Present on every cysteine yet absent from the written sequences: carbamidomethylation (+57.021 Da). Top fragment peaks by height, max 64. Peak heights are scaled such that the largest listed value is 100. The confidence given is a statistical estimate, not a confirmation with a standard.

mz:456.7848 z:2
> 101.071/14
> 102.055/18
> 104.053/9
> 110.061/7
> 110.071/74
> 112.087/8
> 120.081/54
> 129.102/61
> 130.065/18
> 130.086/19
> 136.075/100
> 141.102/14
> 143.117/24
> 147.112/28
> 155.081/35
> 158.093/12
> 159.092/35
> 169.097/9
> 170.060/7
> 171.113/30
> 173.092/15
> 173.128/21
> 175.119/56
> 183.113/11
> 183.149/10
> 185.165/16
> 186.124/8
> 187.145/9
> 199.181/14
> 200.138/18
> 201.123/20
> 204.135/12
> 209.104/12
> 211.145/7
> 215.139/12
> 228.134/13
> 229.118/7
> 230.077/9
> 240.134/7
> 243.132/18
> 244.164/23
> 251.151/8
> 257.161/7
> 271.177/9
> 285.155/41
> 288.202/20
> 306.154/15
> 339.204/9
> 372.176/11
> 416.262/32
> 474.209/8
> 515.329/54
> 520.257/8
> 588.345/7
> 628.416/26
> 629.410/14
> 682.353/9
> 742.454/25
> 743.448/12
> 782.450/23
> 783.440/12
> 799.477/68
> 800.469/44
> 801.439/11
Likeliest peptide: LGNLVQIR
Match confidence: 99%
Formula: C40H73N13O11
Explained intensity: 33%
Bond coverage: 7 of 7
Neutral mass: 911.555 Da
Residues whose order the peaks leave open: none
Assigned peaks: immonium Q at 101.071 | immonium R-NH3 at 112.087 | a2 at 143.117 | y1-NH3 at 158.093 | b2 at 171.113 | y1 at 175.119 | a3 at 257.161 | y2-NH3 at 271.177 | b3 at 285.155 | y2 at 288.202 | y3 at 416.262 | y4 at 515.329 | y5 at 628.416 | y6 at 742.454 | y7-NH3 at 782.450 | y7 at 799.477

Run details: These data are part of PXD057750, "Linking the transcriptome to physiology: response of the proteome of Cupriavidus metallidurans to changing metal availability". The sample was taken from Cupriavidus metallidurans CH34. The sample: medium: Tris-buffered mineral salt medium with sodium gluconate. Digestion enzyme: trypsin. The instrument was Orbitrap Exploris 480, and the fragmentation method was HCD.